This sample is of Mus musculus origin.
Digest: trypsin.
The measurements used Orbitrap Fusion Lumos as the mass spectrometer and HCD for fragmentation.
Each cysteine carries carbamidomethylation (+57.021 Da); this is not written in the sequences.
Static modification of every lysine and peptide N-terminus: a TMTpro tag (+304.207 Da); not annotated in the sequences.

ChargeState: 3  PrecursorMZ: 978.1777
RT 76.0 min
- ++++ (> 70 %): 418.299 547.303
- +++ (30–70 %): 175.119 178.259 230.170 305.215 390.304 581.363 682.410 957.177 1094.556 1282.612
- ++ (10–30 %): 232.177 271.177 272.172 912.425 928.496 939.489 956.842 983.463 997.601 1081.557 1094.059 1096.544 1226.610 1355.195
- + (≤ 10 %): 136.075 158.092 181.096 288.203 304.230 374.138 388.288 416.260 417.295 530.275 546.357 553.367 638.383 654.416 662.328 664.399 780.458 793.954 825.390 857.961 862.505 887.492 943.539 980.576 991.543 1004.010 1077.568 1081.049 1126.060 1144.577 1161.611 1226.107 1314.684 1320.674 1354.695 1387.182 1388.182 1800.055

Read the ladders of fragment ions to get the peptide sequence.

Precursor (3+) at m/z 978.1777: neutral mass 2931.511 Da.

y ladder (C-terminus first), start = water + proton (19.018):
y1 175.119: +156.101 = R
y2 288.203: +113.084 = L/I
y3 416.260: +128.057 = Q
y4 547.303: +131.043 = M
y5 662.328: +115.025 = D
y6 825.390: +163.062 = Y
y7 912.425: +87.035 = S
y8 983.463: +71.038 = A
y9 1096.544: +113.081 = L/I
y 1282.612: +186.068 = a gap consistent with W, or A + D, or E + G
Mass difference, last y ion to MH+: 1649.91 = a gap, not read here

With a proton (1.007) as the starting point, the b ladder from the N-terminus reads:
b1 418.299: +417.292 = L/I with the terminal +304.21
b2 581.363: +163.064 = Y
b3 682.410: +101.047 = T

Across the two ladders, b 682.410 to the complement of y 1282.612: 968.50 = a gap, not read here

That gives LYT[gap 968.50][gap 186.068]LASYDMQLR; these steps do not settle the rest. Leu and Ile weigh the same, so both are written L.

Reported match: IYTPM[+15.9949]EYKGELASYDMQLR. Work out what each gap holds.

PM[+15.9949]EYK[+304.2071] weighs 968.496, for the gap of 968.50.
GE weighs 186.064, for the gap of 186.068.
The peptide's calculated mass is 2931.501 Da.

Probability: 99%
Peak assignments:
  547.30 y4
  418.30 b1
  682.41 b3
  390.30 a1
  581.36 b2
  305.22 whole tag
  175.12 y1
  1282.61 y11
  1094.56 y16-CH4SO^2+ isotope
  1096.54 y9
  983.46 y8
  956.84 precursor-CH4SO^3+
  912.43 y7
  1094.06 y16-CH4SO^2+
  939.49 y13^2+
  271.18 y2-NH3
  662.33 y5
  553.37 a2
  654.42 a3
  991.54 b6-CH4SO
  825.39 y6
  136.08 Y immonium
  664.40 b3-H2O
  1126.06 y16^2+
  158.09 y1-NH3
  857.96 y12^2+
  416.26 y3
  374.14 int PM[+15.9949]E
  288.20 y2
  862.51 b5-CH4SO
  530.28 y4-NH3
  1004.01 y14^2+